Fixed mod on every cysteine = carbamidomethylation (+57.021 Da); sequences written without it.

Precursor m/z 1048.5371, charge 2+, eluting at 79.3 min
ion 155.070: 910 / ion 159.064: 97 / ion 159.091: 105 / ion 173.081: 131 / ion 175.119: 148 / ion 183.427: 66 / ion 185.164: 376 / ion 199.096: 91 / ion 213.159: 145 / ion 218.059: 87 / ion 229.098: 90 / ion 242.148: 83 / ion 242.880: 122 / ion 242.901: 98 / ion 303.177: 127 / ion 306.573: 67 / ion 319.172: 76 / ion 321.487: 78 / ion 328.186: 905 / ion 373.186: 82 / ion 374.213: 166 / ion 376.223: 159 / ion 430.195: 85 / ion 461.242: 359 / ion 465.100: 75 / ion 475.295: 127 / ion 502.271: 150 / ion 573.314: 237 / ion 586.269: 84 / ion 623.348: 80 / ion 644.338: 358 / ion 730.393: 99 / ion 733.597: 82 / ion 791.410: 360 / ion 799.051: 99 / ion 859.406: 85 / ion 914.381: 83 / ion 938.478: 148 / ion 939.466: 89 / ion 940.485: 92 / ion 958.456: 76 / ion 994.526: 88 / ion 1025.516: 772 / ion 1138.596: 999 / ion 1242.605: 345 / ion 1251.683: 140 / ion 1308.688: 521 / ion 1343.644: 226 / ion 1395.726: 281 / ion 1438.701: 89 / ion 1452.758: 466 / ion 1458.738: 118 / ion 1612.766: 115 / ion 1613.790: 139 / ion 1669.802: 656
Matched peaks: 175.119: y1 +R, 303.177: y3 +GA, 374.213: y4 +A, 502.271: y5 +Q, 573.314: y6 +A, 644.338: y7 +A, 791.410: y8 +F, 938.478: y9 +F, 1025.516: y10 +S, 1138.596: y11 +L, 1251.683: y12 +I, 1308.688: y13 +G, 1395.726: y14 +S, 1452.758: y15 +G, 1612.766: y16 +C, 1669.802: y17 +G, 213.159: b2 +VL, 328.186: b3 +D, 958.456: b10, 185.164: a2, 218.059: int. GC
Possible peptides:
  VLDVGCGSGILSFFAAQAGAR	0.99
PTMs: only the fixed ones; Chemical formula: C92H146N26O28S; Precursor error: +3.6 ppm; Backbone bonds with an ion: 18 of 20; Species: Homo sapiens; Observed mass: 2095.060 Da; Stretches of unproven order: V1-L2, G19-A20

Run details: Sample: Homo sapiens. The method of fragmentation was HCD.